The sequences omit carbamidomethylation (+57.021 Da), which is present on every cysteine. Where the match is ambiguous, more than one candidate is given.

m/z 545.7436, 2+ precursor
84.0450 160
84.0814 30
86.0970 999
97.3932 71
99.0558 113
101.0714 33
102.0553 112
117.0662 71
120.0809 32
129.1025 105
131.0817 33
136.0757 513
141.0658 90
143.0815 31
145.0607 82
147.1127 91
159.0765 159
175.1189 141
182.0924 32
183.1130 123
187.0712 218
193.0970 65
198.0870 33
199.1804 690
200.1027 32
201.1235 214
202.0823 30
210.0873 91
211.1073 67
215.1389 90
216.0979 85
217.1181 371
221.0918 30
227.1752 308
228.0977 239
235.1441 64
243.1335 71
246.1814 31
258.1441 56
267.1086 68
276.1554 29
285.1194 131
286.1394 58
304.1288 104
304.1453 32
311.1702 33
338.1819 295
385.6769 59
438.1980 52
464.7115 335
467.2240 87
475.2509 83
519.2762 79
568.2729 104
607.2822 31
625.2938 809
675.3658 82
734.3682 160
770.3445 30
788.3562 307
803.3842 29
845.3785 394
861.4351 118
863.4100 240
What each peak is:
  84.0450 Imm-E-H2O
  102.0553 Imm-E
  117.0662 a2
  136.0757 Imm-Y
  145.0607 b2
  175.1189 y1
  228.0977 b3-H2O
  285.1194 b4-H2O
  304.1453 y5-H2O 2+
  338.1819 y2
  385.6769 y6-H2O 2+
  464.7115 y8-H2O 2+
  467.2240 y3
  568.2729 y4
  607.2822 y5-H2O
  625.2938 y5
  770.3445 y6-H2O
  788.3562 y6
  845.3785 y7
Putative peptide: GSTGYGTEYR
Probability correct: 99%
Mods: none
Formula: C46H67N13O18
Theoretical neutral mass: 1089.4727 Da
Share of listed intensity explained: 41%
Cleavages seen: 8 of 9
Measured neutral mass: 1089.473 Da
Stretches of unproven order: G1-S2
Looks chimeric with: EVGESIAQEK [z=2] - y1 147.1127, y2 276.1554, b3 286.1394, y4 475.2509, y6 675.3658, y8 861.4351

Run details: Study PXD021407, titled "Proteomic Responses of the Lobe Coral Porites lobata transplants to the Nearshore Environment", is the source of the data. Sample from Porites lobata. Sample details: material: coral fragment; extract: host S9 post-mitochondrial protein fraction, tryptic digest. Cleaved with trypsin. The instrument was Q Exactive, and the fragmentation method was HCD.